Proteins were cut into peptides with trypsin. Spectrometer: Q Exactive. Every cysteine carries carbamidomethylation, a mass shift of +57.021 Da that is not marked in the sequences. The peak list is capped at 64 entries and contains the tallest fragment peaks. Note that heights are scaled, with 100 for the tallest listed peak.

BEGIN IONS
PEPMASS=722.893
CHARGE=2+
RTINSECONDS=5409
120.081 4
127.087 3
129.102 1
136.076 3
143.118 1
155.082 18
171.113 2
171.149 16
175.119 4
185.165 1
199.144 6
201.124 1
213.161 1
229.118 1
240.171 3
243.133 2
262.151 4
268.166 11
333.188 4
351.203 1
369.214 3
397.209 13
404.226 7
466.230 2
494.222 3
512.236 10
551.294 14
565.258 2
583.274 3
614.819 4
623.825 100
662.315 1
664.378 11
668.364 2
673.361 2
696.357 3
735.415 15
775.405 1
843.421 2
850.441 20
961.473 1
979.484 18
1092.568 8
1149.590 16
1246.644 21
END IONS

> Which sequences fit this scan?
VVPGLEDALFAASR (prob. 99%)

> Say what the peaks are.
{"y12^2": 623.83, "y12": 1246.64, "y8": 850.44, "int PG": 155.08, "y9": 979.48, "y11": 1149.59, "a2": 171.15, "y7": 735.42, "y5": 551.29, "int PGLE": 397.21, "int PGL": 268.17, "y6": 664.38, "int PGLED": 512.24, "y10": 1092.57, "y4": 404.23, "b2": 199.14, "y1": 175.12, "y12-H2O^2": 614.82, "y3": 333.19, "y2": 262.15, "imm. F": 120.08, "int PGLEDA": 583.27, "int PG-CO": 127.09, "y13^2": 673.36, "int LE": 243.13, "int GL": 171.11, "int GL-CO": 143.12, "y9-H2O": 961.47}